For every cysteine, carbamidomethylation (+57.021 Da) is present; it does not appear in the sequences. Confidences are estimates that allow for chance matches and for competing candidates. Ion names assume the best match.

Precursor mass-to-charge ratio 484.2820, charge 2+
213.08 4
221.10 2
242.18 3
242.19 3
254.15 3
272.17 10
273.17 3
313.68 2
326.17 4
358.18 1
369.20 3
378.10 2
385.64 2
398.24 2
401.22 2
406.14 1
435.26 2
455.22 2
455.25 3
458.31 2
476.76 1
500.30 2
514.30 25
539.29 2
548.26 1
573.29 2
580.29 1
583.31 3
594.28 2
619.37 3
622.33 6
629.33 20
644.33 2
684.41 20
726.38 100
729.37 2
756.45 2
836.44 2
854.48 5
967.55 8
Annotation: y_2 +PR at 272.17 | y_4 +LE at 514.30 | y_5 +D at 629.33 | y_6 +P at 726.38 | y_7 +K at 854.48 | b_2 +IK at 242.19 | parent at 967.55 | internal PDL at 326.17 | internal PDLE at 455.22
Peptide call: IKPDLEPR (99%)
Elemental formula: C43H74N12O13
Theoretical neutral mass: 966.5498 Da
Precursor mass error: -0.4 ppm
Matched intensity: 68%
Protein's organism: Caulobacter vibrioides
Cleavage: one end was not made by the enzyme
Residues the ladder does not order: L5-E6, P7-R8

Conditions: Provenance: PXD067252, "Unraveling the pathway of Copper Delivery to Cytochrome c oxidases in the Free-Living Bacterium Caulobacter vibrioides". Sample: Caulobacter vibrioides NA1000. Washed cell pellets lysed by pressure disruption with 0.01% SDS; FASP with DTT/iodoacetamide and overnight trypsin digestion; nanoElute C18 25 cm nano-LC coupled to timsTOF Pro, DDA-PASEF, Mascot search. Recorded for this sample: strain: NA1000; material: whole cells. Digested with trypsin. The experiment used timsTOF Pro as its mass spectrometer.